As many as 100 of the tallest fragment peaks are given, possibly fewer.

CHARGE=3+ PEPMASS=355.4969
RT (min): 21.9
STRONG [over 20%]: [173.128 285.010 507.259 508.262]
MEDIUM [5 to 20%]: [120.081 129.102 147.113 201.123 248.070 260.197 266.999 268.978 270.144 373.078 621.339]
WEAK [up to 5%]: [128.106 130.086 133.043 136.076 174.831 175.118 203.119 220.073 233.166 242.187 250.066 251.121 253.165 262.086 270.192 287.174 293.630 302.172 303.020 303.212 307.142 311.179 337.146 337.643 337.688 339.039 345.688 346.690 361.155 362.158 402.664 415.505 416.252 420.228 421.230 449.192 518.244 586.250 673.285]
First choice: LFMSHGGC[Carbamidomethyl]R 90%
Precursor mass error: -0.3 ppm
Matched intensity: 7%
Protein: Complement component c3b, tandem duplicate 1 (LOC127354096, A0A8C4GSL5)
Taxon: Dicentrarchus labrax
Measured neutral mass: 1063.469 Da
Residues the ladder does not order: L1-F2, G6-C8
Peaks accounted for:
imm F: 120.081
y_4: 449.192
y_6^2: 337.146
y_5^2: 293.630
y_6: 673.285
y_1: 175.118
y_7^2: 402.664
a_2: 233.166
imm C(cam): 133.043
y_5: 586.250

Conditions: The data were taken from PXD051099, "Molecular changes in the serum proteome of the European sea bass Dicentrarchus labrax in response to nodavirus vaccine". The biological source of the sample is Dicentrarchus labrax. Recorded for this sample: material: blood serum. Cleaved with trypsin. Spectra from Orbitrap Exploris 480.